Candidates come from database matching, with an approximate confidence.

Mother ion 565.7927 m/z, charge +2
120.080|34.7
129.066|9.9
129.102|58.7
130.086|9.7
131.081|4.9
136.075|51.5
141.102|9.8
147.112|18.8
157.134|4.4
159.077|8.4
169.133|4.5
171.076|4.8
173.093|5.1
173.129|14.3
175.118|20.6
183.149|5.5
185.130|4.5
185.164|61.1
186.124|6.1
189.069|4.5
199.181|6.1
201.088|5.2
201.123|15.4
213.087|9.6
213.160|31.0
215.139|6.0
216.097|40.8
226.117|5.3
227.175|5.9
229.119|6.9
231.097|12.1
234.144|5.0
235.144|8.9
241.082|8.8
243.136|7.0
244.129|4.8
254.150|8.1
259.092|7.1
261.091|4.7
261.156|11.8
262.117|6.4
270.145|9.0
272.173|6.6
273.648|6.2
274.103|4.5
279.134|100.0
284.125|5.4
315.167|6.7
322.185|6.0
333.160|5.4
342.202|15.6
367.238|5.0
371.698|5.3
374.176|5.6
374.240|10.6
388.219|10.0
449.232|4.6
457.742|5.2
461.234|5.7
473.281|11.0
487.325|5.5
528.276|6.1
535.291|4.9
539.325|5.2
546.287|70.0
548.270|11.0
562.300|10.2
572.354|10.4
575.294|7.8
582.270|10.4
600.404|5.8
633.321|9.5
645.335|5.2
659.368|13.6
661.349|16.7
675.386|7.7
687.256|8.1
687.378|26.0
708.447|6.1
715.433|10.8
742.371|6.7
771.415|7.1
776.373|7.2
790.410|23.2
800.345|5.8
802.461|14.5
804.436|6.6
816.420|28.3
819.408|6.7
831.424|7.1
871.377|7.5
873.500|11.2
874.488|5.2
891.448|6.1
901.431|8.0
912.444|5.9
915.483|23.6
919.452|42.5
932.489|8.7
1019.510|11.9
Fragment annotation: 175.118 is y1 +R, 473.281 is y4 +LNA, 572.354 is y5 +V, 687.378 is y6 +D, 816.420 is y7 +E, 915.483 is y8 +V, 216.097 is b2 +TN, 315.167 is b3 +V
Likeliest peptide: TNVEDVLNAR
Certainty: probable
Next best: -
Modifications: none | Chemical formula: C46H79N15O18 | Calculated mass: 1129.5728 Da | Intensity explained: 13% | Bond coverage: 6 of 9 | Stretches of unproven order: T1-N2, L7-A9

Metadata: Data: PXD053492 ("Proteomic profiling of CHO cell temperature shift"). Derived from Cricetulus griseus. Sample conditions: strain: CHO-K1 (monoclonal antibody producing); material: cells; medium: SFM-II; treatment: 37 °C (no shift). The sample was digested using trypsin. The mass spectrometer used was Orbitrap Eclipse, with HCD as the fragmentation method.